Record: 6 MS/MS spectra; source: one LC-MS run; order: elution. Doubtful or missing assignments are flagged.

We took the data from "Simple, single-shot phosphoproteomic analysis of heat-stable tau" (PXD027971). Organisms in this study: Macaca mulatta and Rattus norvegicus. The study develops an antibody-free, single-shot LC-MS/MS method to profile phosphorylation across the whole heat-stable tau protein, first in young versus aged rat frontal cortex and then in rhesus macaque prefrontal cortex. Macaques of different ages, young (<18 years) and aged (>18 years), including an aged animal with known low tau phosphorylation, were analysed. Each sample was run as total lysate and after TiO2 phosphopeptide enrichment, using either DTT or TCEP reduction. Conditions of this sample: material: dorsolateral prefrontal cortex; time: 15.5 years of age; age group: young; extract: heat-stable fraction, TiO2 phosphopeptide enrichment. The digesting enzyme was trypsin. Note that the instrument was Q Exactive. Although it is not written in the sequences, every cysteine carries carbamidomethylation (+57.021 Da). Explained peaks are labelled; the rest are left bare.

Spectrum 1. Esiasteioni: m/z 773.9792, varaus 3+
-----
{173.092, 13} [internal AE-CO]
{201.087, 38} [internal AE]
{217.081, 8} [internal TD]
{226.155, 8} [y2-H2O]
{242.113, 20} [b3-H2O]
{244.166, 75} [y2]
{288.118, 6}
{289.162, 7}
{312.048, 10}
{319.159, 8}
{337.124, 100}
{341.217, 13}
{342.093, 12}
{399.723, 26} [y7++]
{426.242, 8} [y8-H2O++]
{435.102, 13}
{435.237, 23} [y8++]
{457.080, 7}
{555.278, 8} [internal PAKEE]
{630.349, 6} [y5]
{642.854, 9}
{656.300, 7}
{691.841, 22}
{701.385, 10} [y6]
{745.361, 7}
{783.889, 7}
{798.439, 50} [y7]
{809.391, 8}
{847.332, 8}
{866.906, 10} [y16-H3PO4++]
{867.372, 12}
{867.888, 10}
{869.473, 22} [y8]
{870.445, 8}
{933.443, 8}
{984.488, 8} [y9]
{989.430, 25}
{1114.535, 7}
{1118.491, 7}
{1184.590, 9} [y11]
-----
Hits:
- ASTDNS[Phospho]PSS[Phospho]KAEDAPAKEEPK with an M+1 precursor: 0.30
- ASTDNS[Phospho]PS[Phospho]SKAEDAPAKEEPK with an M+1 precursor: 0.30
- AS[Phospho]TDNS[Phospho]PSSKAEDAPAKEEPK with an M+1 precursor: 0.10
- ASTDNSPS[Phospho]S[Phospho]KAEDAPAKEEPK with an M+1 precursor: 0.05
The site of the modification is ambiguous.
Observed mass: 2318.916 Da (M+1 peak)

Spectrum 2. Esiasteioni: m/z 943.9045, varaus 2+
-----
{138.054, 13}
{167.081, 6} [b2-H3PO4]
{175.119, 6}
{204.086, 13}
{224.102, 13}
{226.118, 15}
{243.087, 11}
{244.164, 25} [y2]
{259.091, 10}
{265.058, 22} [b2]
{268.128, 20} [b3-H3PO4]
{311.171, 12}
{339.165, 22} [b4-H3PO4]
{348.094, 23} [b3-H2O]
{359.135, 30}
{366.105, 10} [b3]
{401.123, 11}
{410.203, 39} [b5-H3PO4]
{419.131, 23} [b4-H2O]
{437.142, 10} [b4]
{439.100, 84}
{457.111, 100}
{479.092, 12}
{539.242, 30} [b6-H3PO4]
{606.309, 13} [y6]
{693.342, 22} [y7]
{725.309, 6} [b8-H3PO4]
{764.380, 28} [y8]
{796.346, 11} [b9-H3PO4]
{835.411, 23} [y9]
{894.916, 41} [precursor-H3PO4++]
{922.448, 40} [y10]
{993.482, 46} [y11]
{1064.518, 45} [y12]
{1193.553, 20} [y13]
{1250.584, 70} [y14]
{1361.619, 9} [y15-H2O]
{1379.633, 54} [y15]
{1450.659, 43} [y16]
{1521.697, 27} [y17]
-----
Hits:
- S[Phospho]PTAAEGEAASAASSTSSPK: 0.99
Backbone bonds with an ion: 14 of 19 | Observed mass: 1885.794 Da | Order taken from the database: S1-P2, S15-S18, P19-K20

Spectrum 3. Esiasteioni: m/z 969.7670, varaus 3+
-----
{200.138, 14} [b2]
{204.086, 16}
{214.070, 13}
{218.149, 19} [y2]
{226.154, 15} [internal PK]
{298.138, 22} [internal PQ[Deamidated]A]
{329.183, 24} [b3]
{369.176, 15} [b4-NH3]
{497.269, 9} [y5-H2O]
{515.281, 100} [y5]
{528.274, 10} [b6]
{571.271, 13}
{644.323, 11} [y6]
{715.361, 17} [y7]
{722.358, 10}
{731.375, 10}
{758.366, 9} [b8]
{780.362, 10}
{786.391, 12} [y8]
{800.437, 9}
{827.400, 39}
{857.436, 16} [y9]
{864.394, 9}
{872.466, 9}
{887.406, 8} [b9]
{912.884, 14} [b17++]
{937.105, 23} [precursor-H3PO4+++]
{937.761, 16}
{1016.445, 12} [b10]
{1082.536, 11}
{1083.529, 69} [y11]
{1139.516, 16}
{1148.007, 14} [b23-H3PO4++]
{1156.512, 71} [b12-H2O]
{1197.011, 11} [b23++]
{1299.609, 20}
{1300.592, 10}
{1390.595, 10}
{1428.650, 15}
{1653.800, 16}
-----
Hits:
- KAEGAATEEEGTPKES[Phospho]EPQ[Deamidated]AAAEPAEAK: 0.75
- KAEGAATEEEGT[Phospho]PKESEPQAAAEPAEAK with an M+1 precursor: 0.05
- KAEGAATEEEGTPKES[Phospho]EPQAAAEPAEAK with an M+1 precursor: 0.05
Observed mass: 2906.279 Da

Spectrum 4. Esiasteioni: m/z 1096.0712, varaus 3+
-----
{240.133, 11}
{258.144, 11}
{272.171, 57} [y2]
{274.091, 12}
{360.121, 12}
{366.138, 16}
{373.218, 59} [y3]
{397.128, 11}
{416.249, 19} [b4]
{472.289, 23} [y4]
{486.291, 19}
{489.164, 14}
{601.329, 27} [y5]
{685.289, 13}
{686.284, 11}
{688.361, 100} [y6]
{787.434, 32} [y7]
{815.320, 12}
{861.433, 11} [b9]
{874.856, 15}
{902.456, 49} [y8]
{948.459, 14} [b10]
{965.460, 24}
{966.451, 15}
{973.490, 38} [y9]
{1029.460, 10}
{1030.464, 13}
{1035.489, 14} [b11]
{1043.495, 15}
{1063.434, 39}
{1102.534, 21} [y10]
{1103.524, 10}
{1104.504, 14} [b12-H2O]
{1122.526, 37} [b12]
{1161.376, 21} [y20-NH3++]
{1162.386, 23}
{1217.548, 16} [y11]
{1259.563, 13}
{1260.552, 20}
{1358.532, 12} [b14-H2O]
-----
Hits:
- KVTSPSSSSSSSSS[Phospho]DS[Phospho]ES[Phospho]DDEADVSEVTPR: 0.25
- KVTSPSSSSSSSS[Phospho]S[Phospho]DSES[Phospho]DDEADVSEVTPR: 0.15
- KVTSPSSSSSSSS[Phospho]SDS[Phospho]ES[Phospho]DDEADVSEVTPR: 0.15
- KVTSPSSSSSSS[Phospho]SS[Phospho]DS[Phospho]ESDDEADVSEVTPR: 0.10
The site of the modification is ambiguous.
Observed mass: 3285.192 Da

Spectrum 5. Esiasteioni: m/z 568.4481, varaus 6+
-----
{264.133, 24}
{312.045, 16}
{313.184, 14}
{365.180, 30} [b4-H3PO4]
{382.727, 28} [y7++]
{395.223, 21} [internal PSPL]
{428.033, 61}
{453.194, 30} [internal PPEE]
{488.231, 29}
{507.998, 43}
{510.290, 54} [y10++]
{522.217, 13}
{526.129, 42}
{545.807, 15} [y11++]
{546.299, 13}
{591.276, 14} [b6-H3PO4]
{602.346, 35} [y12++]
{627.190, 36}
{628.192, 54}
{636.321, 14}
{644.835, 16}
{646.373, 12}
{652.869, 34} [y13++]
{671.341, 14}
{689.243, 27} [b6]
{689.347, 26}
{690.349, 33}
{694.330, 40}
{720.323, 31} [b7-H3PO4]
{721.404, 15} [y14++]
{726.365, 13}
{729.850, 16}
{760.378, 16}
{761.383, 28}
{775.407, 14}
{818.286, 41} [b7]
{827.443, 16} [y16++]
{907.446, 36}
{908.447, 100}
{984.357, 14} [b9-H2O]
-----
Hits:
- T[Phospho]PSPPEEPSPLPSPTASPN[Deamidated]HTLAPASPAPARPR: 0.60
- T[Phospho]PSPPEEPSPLPSPTASPNHTLAPASPAPARPR with an M+1 precursor: 0.15
- TPS[Phospho]PPEEPSPLPSPTASPNHTLAPASPAPARPR with an M+1 precursor: 0.10
Observed mass: 3404.645 Da

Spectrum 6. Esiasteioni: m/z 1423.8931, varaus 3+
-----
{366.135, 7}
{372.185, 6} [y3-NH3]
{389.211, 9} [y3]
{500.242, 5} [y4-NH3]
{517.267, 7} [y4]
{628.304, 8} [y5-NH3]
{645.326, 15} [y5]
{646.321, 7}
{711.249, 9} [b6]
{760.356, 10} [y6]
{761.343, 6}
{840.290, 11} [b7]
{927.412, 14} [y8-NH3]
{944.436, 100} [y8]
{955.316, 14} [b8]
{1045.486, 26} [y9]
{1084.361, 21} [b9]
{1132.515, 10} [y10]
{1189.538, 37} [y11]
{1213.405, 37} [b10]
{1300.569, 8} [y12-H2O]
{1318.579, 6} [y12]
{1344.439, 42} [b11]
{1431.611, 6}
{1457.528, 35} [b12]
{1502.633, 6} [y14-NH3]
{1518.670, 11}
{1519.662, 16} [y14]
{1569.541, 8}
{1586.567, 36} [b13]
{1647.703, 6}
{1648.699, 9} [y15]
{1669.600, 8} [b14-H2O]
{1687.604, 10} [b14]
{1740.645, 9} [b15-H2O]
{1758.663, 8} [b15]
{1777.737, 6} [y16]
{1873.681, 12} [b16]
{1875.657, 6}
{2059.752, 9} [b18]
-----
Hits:
- DLHDDDEDEEMLETADGESMNTEESNQ[Deamidated]GSTPSDQQQNK: 0.65
- DLHDDDEDEEMLETADGESMNTEESN[Deamidated]QGSTPSDQQQNK: 0.20
- DLHDDDEDEEMLETADGESMNTEESNQGSTPSDQQQNK with an M+1 precursor: 0.15
Observed mass: 4268.657 Da